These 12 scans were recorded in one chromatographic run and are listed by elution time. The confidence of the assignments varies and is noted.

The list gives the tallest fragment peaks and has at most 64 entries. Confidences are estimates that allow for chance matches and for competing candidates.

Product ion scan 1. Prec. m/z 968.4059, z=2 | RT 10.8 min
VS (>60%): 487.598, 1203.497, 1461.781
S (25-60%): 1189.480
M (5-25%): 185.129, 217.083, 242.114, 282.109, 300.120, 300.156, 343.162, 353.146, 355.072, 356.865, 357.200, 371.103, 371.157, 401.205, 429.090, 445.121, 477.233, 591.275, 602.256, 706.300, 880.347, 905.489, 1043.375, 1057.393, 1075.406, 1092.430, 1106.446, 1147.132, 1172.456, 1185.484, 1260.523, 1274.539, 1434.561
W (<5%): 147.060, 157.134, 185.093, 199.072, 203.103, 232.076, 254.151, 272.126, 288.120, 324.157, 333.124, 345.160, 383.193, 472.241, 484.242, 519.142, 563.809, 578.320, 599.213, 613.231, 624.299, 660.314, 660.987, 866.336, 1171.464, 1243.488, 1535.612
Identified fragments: y4 at 477.233 | y5 +N at 591.275 | y6 +D at 706.300 | y7 +C(pam) at 880.347 | y9 +PE at 1106.446 | y10 +P at 1203.497 | y10²⁺ at 602.256 | y11 +A at 1274.539 | y12 +C(cam) at 1434.561 | y13 +T at 1535.612 | b2 +IA at 185.129 | b3 +D at 300.156 | b4 +T at 401.205 | y10-H2O at 1185.484 | b4-H2O at 383.193 | b5-H2O at 484.242 | a2 at 157.134 | int. ADT at 288.120 | int. PPE at 324.157 | int. TC(cam)A at 333.124 | int. PPEC(pam)D at 613.231
Top hit: IADTTC(cam)APPEC(pam)DNTNDK - fairly confident
Matched intensity: 35%

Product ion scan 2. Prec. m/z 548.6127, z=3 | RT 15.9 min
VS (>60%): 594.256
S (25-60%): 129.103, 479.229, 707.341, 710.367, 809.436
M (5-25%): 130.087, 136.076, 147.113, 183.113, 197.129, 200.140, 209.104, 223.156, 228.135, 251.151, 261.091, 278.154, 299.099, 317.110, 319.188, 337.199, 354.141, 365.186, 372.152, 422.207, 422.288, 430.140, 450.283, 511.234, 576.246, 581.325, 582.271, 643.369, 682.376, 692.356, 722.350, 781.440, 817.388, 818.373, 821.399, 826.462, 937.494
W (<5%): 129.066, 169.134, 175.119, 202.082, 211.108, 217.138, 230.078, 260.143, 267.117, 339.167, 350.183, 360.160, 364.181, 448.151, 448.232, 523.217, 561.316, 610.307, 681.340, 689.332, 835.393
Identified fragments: y1 +K at 147.113 | y2 +M at 278.154 | y3 +S at 365.186 | y4 +G at 422.207 | y5 +G at 479.229 | y6 +N(deam) at 594.256 | y7 +I at 707.341 | y8 +Q at 835.393 | b2 +KA at 200.140 | b3 +H at 337.199 | b4 +I at 450.283 | b5 +M at 581.325 | b6 +E at 710.367 | b7 +V at 809.436 | b8 +Q at 937.494 | y1-H2O at 129.103 | y1-NH3 at 130.087 | y2-H2O at 260.143 | y6-H2O at 576.246 | y7-H2O at 689.332 | y8-H2O at 817.388 | y8-NH3 at 818.373 | b2-NH3 at 183.113 | b3-H2O at 319.188 | b6-H2O at 692.356 | a4 at 422.288 | a6 at 682.376 | a7 at 781.440 | int. GGS at 202.082 | int. AH at 209.104 | int. HI-CO at 223.156 | int. VQ at 228.135 | int. N(deam)GG at 230.078 | int. HI at 251.151 | int. ME at 261.091 | int. N(deam)GGS at 317.110 | int. MEV at 360.160 | int. HIME at 511.234
Top hit: KAHIMEVQIN(deam)GGSMK - confident
Matched intensity: 79%

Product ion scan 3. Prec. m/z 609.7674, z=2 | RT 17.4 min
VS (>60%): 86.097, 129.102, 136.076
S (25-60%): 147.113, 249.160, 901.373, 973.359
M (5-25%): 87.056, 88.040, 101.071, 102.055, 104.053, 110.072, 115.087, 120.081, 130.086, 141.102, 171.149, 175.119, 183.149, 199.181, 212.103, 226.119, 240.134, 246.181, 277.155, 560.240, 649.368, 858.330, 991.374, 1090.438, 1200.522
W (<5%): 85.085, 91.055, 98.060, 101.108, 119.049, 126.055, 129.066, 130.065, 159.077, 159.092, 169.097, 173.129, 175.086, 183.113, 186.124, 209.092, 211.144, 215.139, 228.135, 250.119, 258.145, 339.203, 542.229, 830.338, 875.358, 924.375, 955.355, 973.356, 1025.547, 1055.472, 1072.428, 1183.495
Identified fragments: y1 +K at 147.113 | y2 +V at 246.181 | y9 at 1055.472 | b2 +YL at 277.155 | b7 at 858.330 | b8 +D at 973.356 | b9 +V at 1072.428 | y1-H2O at 129.102 | y1-NH3 at 130.086 | y8-H2O at 924.375 | b8-H2O at 955.355 | a2 at 249.160 | a7 at 830.338 | immonium L/I at 86.097 | immonium N at 87.056 | immonium D at 88.040 | immonium K at 101.108 | immonium Y at 136.076
Top hit: YLLDNSNDVK with a calcium ion in place of two protons (+37.947 Da) (unlocalised) - fairly confident

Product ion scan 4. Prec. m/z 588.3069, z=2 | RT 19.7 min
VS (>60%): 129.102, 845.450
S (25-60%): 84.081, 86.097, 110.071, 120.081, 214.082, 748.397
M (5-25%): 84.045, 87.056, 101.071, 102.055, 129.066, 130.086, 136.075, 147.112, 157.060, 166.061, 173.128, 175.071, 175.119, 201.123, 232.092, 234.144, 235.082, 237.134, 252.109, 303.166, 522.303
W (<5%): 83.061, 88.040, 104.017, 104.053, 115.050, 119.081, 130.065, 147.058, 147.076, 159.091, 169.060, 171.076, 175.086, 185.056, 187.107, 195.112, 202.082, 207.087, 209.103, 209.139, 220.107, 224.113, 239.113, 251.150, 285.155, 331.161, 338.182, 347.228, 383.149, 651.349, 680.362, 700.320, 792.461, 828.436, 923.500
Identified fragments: y1 +K at 147.112 | y2 +S at 234.144 | y3 +I at 347.228 | y7 at 792.461 | y8 +M at 923.500 | b2 +NH at 252.109 | b3 +M at 383.149 | b6 +FGI at 700.320 | y1-H2O at 129.102 | y1-NH3 at 130.086 | b2-NH3 at 235.082 | a1 at 87.056 | a2 at 224.113 | immonium Q-NH3 at 84.045 | immonium K-NH3 at 84.081 | immonium L/I at 86.097 | immonium Q at 101.071 | immonium M at 104.053 | immonium H at 110.071 | immonium F at 120.081
Top hit: NHMFGIQISK isolated at M+1 - confident
Matched intensity: 47%

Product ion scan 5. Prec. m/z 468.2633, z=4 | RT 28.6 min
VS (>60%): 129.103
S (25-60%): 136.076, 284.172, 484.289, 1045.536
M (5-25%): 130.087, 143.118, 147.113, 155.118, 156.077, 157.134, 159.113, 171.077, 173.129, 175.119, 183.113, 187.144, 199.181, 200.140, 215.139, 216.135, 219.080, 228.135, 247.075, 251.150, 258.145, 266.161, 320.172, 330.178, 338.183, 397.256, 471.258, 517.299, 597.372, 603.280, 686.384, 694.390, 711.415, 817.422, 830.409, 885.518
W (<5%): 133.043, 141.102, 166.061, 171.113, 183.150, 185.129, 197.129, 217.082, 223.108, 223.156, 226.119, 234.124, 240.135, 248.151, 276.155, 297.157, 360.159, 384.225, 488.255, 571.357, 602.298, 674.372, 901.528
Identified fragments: y1 +K at 147.113 | y2 +H at 284.172 | y3 +I at 397.256 | y4 +S at 484.289 | y5 +L at 597.372 | y6 +N at 711.415 | b2 +SK at 216.135 | b3 +N at 330.178 | b5 +LK at 571.357 | b6 +D at 686.384 | b7 +M at 817.422 | b9 +ID at 1045.536 | y1-H2O at 129.103 | y1-NH3 at 130.087 | y2-H2O at 266.161 | y6-NH3 at 694.390 | int. SIH-H2O at 320.172 | int. SIH at 338.183 | int. DMI at 360.159 | int. NLKD at 471.258 | int. LKDM at 488.255
Top hit: SKNLKDMIDINLSIHK isolated at M+1 - confident
Matched intensity: 57%

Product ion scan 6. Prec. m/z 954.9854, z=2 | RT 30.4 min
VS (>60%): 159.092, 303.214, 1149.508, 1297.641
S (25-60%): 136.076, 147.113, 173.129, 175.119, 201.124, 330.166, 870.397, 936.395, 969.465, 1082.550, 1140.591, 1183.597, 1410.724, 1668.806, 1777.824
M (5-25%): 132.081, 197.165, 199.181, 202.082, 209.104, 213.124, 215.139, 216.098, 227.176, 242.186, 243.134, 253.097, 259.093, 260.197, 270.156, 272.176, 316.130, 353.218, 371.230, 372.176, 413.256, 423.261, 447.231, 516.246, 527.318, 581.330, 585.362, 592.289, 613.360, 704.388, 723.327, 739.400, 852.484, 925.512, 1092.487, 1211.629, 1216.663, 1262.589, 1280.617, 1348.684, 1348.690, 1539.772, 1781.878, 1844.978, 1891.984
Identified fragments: y1 +K at 147.113 | y2 +L at 260.197 | y3 +Y at 423.261 | y5 +GT at 581.330 | y7 +GT at 739.400 | y8 +L at 852.484 | y11 +SSN at 1140.591 | y12 +A at 1211.629 | y13 +H at 1348.684 | b2 +IL at 227.176 | b3 +W at 413.256 | y2-H2O at 242.186 | b6-CH4SO at 704.388 | a2 at 199.181 | int. GTG at 216.098 | immonium Y at 136.076 | immonium W at 159.092
Top hit: ILWM(ox)HASSNLGTGTYLK isolated at M+1 - confident
Matched intensity: 26%

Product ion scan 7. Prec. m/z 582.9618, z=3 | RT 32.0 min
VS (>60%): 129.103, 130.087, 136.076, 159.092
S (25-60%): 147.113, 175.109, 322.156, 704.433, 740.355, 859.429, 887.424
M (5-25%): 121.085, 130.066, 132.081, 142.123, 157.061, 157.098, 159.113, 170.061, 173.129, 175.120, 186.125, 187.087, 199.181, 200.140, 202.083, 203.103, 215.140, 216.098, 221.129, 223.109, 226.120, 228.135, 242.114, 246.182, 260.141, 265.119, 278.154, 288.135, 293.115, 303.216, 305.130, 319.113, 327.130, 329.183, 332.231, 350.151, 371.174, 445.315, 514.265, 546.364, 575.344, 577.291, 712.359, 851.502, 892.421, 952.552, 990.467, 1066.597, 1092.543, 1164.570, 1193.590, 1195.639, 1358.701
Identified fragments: y1 +K at 147.113 | y3 +GK at 332.231 | y4 +L at 445.315 | y5 +T at 546.364 | y7 +GT at 704.433 | y8 +F at 851.502 | y9 +T at 952.552 | y10 +N at 1066.597 | y11 +E at 1195.639 | y12 +Y at 1358.701 | b2 +TT at 203.103 | y1-H2O at 129.103 | y1-NH3 at 130.087 | b3-H2O at 371.174 | a2 at 175.109 | prec-NH3³⁺ at 577.291 | int. GK at 186.125 | int. TL at 215.140 | int. NT at 216.098 | int. TW-CO at 260.141 | int. YE-CO at 265.119 | int. TW at 288.135 | int. YE at 293.115 | int. WY-CO at 322.156 | int. WY at 350.151 | immonium Y at 136.076 | immonium W at 159.092
Top hit: TTWYENTFGTTLGKK - confident
Matched intensity: 58%
Peptide ends: one end was not made by the enzyme

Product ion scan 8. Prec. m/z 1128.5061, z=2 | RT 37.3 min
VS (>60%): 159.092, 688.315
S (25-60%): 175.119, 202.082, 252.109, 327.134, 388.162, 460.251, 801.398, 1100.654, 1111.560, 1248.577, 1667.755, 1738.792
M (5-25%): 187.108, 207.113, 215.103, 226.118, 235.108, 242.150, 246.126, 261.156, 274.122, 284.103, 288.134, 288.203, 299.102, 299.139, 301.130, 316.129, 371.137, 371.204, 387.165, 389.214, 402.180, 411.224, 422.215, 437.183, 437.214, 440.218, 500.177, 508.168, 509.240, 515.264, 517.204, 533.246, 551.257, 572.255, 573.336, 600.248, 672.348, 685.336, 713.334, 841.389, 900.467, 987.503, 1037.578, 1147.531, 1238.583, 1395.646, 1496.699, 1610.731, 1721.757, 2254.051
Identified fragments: y2 +NK at 261.156 | y3 +Q at 389.214 | y4 +A at 460.251 | y5 +L at 573.336 | y11 at 1238.583 | b2 +SF at 235.108 | y3-H2O at 371.204 | a2 at 207.113
Top hit: SFYDNDFKGESNFMLAQNK isolated at M+1 - fairly confident
Matched intensity: 11%

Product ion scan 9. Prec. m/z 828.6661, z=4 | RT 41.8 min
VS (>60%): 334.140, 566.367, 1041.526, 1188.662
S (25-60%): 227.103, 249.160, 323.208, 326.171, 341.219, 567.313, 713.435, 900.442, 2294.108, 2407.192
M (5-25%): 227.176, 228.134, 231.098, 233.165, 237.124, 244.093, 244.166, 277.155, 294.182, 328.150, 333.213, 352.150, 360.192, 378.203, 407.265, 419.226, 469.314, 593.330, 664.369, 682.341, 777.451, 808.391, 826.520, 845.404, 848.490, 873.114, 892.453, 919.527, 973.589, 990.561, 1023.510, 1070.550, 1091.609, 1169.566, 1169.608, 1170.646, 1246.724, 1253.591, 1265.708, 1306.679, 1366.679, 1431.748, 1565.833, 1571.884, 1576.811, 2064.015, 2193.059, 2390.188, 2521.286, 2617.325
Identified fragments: y3 +SVK at 333.213 | y5 +FS at 567.313 | y6 +D at 682.341 | y7 +Y at 845.404 | y9 +PV at 1041.526 | y11 +HK at 1306.679 | y17 at 2064.015 | y18 +E at 2193.059 | y19 +T at 2294.108 | y20 +L at 2407.192 | y22 +PI at 2617.325 | y22³⁺ at 873.114 | b3 +STY at 352.150 | y9-H2O at 1023.510 | b3-H2O at 334.140 | int. TEP at 328.150 | int. PVY at 360.192 | int. TYL at 378.203
Top hit: STYLTEPILTEEH(ox)FNLTHKPVYDFSSVK - doubtful

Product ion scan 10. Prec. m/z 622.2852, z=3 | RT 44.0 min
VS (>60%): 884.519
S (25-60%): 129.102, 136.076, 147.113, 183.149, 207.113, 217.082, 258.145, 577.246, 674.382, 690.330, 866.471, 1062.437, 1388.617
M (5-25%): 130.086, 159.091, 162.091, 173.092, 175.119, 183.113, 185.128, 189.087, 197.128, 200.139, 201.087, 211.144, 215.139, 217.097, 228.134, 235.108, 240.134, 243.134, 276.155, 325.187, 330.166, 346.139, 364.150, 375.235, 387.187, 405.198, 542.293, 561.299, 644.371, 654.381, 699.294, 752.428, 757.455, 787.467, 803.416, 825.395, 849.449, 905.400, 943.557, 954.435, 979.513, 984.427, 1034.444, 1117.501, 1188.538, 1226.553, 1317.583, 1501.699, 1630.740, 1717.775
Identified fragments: y1 +K at 147.113 | y2 +E at 276.155 | y3 +E at 405.198 | y5 +GD at 577.246 | y6 +L at 690.330 | y7 +I at 803.416 | y8 +E(na) at 954.435 | y9 +Y at 1117.501 | y10 +A at 1188.538 | y11 +E at 1317.583 | y12 +A at 1388.617 | y13 +I at 1501.699 | y14 +E at 1630.740 | y15 +S at 1717.775 | b2 +FS at 235.108 | b3 +E at 364.150 | b9 at 1062.437 | y1-H2O at 129.102 | y1-NH3 at 130.086 | y2-H2O at 258.145 | y3-H2O at 387.187 | b2-H2O at 217.097 | b3-H2O at 346.139 | a2 at 207.113 | a9 at 1034.444 | int. AE-CO at 173.092 | int. IA at 185.128 | int. SE-CO at 189.087 | int. AE at 201.087 | int. EI-CO at 215.139 | int. SE at 217.082 | int. EI at 243.134 | int. SEI at 330.166 | immonium Y at 136.076
Top hit: FSEIAEAYEILGDEEK + a sodium ion in place of a proton (+21.982 Da) (site open) - fairly confident

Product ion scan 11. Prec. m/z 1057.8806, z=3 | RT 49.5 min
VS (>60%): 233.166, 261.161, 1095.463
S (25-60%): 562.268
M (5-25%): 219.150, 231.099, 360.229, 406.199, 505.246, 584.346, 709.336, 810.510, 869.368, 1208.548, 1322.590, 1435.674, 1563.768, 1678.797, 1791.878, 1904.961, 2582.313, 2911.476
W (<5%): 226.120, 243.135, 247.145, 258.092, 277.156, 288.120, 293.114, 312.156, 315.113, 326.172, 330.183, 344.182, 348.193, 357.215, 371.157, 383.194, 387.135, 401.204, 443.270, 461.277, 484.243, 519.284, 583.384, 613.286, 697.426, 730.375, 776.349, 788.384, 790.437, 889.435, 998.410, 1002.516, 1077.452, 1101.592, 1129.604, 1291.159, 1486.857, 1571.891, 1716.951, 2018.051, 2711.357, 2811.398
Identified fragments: y4 at 505.246 | y5 +G at 562.268 | y6 +F at 709.336 | y7 +C(cam) at 869.368 | y8 +E at 998.410 | y9 +P at 1095.463 | y10 +I at 1208.548 | y11 +N at 1322.590 | y12 +I at 1435.674 | y13 +K at 1563.768 | y14 +D at 1678.797 | y15 +L at 1791.878 | y16 +L at 1904.961 | y17 +L at 2018.051 | y22²⁺ at 1291.159 | y24 +TE at 2811.398 | b2 +LF at 261.161 | b3 +V at 360.229 | b4 +T at 461.277 | y9-H2O at 1077.452 | b4-H2O at 443.270 | b7-H2O at 730.375 | a2 at 233.166 | int. FV-CO at 219.150 | int. TE at 231.099 | int. LE at 243.135 | int. FV at 247.145 | int. PC(cam) at 258.092 | int. YL at 277.156 | int. TEG at 288.120 | int. EY at 293.114 | int. GPC(cam) at 315.113 | int. TLE-H2O at 326.172 | int. FVT-H2O at 330.183 | int. TLE at 344.182 | int. FVT at 348.193 | int. LDK at 357.215 | int. PEC(cam) at 387.135 | int. EGTL at 401.204 | int. LEY at 406.199 | int. LEYL at 519.284
Top hit: LFVTEGTLEYLLLDKINIPEC(cam)FGPC(cam)TK isolated at M+1 - confident
Matched intensity: 84%

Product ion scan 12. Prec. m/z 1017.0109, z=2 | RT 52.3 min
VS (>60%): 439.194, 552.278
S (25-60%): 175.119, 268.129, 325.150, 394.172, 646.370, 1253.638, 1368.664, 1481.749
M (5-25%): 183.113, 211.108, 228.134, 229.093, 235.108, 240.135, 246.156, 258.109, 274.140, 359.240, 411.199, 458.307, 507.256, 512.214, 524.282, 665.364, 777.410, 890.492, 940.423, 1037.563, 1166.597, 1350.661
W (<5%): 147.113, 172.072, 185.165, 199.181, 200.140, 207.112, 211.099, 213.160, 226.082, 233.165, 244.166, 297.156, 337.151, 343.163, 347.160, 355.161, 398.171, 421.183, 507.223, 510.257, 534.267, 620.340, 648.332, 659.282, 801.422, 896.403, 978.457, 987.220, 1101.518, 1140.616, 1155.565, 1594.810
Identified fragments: y1 +R at 175.119 | y2 +A at 246.156 | y3 +I at 359.240 | y4 +V at 458.307 | y6 +GM at 646.370 | y7 +M at 777.410 | y8 +L at 890.492 | y9 +F at 1037.563 | y10 +E at 1166.597 | y11 +S at 1253.638 | y12 +D at 1368.664 | y13 +I at 1481.749 | b2 +LN(-nh3) at 211.108 | b3 +G at 268.129 | b4 +G at 325.150 | b5 +N at 439.194 | b6 +I at 552.278 | b7 +I at 665.364 | y12-H2O at 1350.661 | b5-H2O at 421.183 | b6-H2O at 534.267 | b7-NH3 at 648.332 | b10-H2O at 978.457 | a2 at 183.113 | a3 at 240.135 | a4 at 297.156 | a5 at 411.199 | a6 at 524.282 | int. GN at 172.072 | int. VI-CO at 185.165 | int. NI-CO at 200.140 | int. VI at 213.160 | int. NI at 228.134 | int. GGN at 229.093
Top hit: LN(-nh3)GGNIIDSEFLMGMVIAR - tentative

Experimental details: The sample under study is from Plasmodium falciparum 3D7. Proteins were digested with trypsin. MS used: Q Exactive.